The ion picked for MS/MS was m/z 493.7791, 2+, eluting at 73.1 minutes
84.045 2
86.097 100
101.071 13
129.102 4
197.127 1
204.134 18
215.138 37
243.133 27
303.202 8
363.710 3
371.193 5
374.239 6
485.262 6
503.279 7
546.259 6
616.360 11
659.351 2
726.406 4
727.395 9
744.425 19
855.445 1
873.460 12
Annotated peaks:
| m/z | ion |
|---|---|
| 84.045 | immonium E-H2O |
| 86.097 | immonium L/I |
| 101.071 | immonium Q |
| 129.102 | y1-H2O |
| 204.134 | y2 |
| 215.138 | a2 |
| 243.133 | b2 |
| 303.202 | y3 |
| 363.710 | y7-H2O++ |
| 371.193 | b3 |
| 374.239 | y4 |
| 485.262 | prec-NH3++ |
| 503.279 | y5 |
| 616.360 | y6 |
| 726.406 | y7-H2O |
| 727.395 | y7-NH3 |
| 744.425 | y7 |
| 855.445 | y8-H2O |
| 873.460 | y8 |
Top candidate: IEQLEAVGK (confident)
Chemical formula: C43H75N11O15; Precursor error: -0.8 ppm; Explained intensity: 97%; Backbone bonds with an ion: 7 of 8; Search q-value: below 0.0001; Observed mass: 985.544 Da; Order not shown by the fragments: G8-K9

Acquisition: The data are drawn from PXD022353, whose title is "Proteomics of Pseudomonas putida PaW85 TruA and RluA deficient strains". Sample: Pseudomonas putida KT2440. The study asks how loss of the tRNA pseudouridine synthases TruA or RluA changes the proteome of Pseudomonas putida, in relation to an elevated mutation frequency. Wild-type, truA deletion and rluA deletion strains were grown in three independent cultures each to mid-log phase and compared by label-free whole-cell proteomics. Experimental condition: strain: PaW85 (KT2440 isogenic); material: whole cells; genotype: wild type; medium: M9 glucose + casamino acids; time: mid-log phase. The proteins underwent trypsin digestion. Which instrument? LTQ Orbitrap XL.